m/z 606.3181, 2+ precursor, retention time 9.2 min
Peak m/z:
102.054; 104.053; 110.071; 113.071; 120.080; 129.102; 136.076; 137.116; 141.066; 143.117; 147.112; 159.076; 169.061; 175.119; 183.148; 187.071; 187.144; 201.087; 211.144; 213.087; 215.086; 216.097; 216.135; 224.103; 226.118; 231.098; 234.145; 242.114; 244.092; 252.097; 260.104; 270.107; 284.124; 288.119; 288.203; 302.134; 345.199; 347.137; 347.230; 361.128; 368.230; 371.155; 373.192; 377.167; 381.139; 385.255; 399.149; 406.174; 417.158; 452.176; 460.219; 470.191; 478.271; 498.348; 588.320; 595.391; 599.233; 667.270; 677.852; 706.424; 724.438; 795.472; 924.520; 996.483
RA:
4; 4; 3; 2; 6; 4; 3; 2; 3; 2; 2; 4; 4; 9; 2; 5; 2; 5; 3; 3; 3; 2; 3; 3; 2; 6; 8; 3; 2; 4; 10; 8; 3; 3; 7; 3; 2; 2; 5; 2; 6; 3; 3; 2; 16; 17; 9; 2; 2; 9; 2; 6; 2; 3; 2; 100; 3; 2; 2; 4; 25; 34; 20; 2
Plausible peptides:
* EGTEAEPLPLR: confident
Modifications: none
Chemical formula: C52H86N14O19
Calculated mass: 1210.6194 Da
Error: +1.9 ppm
Intensity explained: 69%
Bonds covered: 8 of 10
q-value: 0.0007
Measured neutral mass: 1210.622 Da
Order not shown by the fragments: E1-G2, P7-L8
Fragment assignments:
102.054	a1
159.076	a2
169.061	b2-H2O
175.119	y1
183.148	PL-CO internal
187.071	b2
201.087	EA internal
211.144	PL internal
213.087	TE-H2O internal
231.098	TE internal
270.107	b3-H2O
284.124	TEA-H2O internal
288.119	b3
288.203	y2
302.134	TEA internal
368.230	y3-NH3
385.255	y3
399.149	b4-H2O
417.158	b4
470.191	b5-H2O
595.391	y5
599.233	b6-H2O
706.424	y6-H2O
724.438	y6
795.472	y7
924.520	y8

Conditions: Proteins were digested with trypsin. Run on Orbitrap Fusion Lumos.